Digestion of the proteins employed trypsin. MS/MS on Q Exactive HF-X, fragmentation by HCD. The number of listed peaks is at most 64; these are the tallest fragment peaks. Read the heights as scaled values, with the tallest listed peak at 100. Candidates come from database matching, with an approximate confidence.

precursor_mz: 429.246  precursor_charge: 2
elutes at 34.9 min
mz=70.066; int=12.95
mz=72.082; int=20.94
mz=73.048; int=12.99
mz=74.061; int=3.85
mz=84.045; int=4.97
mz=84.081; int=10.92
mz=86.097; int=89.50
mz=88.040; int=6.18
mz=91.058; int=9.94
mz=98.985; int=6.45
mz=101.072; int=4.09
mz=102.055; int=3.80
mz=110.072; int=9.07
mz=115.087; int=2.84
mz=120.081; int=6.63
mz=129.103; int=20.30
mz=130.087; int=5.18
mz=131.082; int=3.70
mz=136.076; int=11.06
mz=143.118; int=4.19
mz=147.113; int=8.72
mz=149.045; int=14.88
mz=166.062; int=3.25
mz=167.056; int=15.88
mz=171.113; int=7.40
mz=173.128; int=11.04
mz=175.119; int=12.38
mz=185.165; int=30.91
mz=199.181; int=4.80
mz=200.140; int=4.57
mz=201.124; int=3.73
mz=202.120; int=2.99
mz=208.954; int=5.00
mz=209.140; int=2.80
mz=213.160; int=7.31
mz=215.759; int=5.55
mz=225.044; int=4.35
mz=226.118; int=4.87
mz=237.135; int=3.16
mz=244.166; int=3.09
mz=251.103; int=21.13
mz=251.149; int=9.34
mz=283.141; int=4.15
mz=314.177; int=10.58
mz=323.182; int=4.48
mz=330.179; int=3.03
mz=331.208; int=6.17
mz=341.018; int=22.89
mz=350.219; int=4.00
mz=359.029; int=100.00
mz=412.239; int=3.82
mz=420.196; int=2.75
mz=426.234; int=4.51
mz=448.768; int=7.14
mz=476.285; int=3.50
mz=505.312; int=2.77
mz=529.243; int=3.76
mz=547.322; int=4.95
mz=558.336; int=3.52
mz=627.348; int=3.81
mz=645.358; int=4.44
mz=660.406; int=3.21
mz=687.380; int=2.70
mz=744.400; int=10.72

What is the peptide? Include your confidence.
IGENIGVR
Probability correct: 0.98
Next best: none in contention

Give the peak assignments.
m/z 86.097: Imm-L/I
m/z 72.082: Imm-V
m/z 175.119: y1
m/z 744.400: y7
m/z 171.113: b2
m/z 331.208: y3
m/z 84.045: Imm-E-H2O
m/z 143.118: a2
m/z 102.055: Imm-E
m/z 558.336: y5
m/z 687.380: y6